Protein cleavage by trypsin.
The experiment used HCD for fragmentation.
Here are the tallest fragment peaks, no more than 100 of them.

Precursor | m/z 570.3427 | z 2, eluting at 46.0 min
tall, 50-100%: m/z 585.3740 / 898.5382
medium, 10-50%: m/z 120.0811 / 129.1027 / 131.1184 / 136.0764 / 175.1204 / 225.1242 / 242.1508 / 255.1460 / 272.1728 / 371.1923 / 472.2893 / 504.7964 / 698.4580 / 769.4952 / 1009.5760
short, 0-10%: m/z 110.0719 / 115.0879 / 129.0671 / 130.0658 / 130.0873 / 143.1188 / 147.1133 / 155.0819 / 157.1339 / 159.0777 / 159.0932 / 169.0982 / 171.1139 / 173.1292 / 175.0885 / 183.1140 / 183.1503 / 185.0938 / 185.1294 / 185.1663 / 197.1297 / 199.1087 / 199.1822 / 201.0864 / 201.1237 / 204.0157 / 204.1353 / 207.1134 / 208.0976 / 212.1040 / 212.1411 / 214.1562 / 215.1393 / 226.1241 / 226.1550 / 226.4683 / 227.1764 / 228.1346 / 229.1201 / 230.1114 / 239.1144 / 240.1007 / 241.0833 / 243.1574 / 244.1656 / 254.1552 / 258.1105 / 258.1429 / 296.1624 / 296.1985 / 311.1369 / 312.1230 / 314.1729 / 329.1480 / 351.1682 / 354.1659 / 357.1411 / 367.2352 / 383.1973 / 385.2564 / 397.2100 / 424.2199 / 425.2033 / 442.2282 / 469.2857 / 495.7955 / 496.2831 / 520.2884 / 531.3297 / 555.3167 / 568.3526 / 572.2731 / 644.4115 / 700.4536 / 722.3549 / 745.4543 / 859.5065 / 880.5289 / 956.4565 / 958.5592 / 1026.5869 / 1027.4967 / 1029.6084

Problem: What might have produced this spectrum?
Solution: LQEAILSIPR, secure, 99%

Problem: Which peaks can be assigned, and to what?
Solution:
y1	175.1204
y2	272.1728
y3	385.2564
y4	472.2893
y5	585.3740
y6	698.4580
y7	769.4952
y8	898.5382
b2	242.1508
b3	371.1923
b4	442.2282
b5	555.3167
y2-NH3	255.1460
y5-NH3	568.3526
y8-H2O	880.5289
y9-NH3	1009.5760
y9-H2O²⁺	504.7964
b2-NH3	225.1242
b3-NH3	354.1659
b4-H2O	424.2199
b4-NH3	425.2033
a2	214.1562
int(AI-CO)	157.1339
int(LS-CO)	173.1292
int(LS-H2O)	183.1140
int(AI)	185.1294
int(IL-CO)	199.1822
int(EA)	201.0864
int(LS)	201.1237
int(IL)	227.1764
int(QE-H2O)	240.1007
int(QE)	258.1105
int(EAI-H2O)	296.1624
int(QEA-H2O)	311.1369
int(EAI)	314.1729
int(QEA)	329.1480

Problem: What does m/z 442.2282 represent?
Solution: The identity of the m/z 442.2282 peak is b4: the first 4 residues (LQEA), charge 1+.

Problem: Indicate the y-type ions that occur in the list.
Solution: y1, y2, y3, y4, y5, y6, y7 and y8.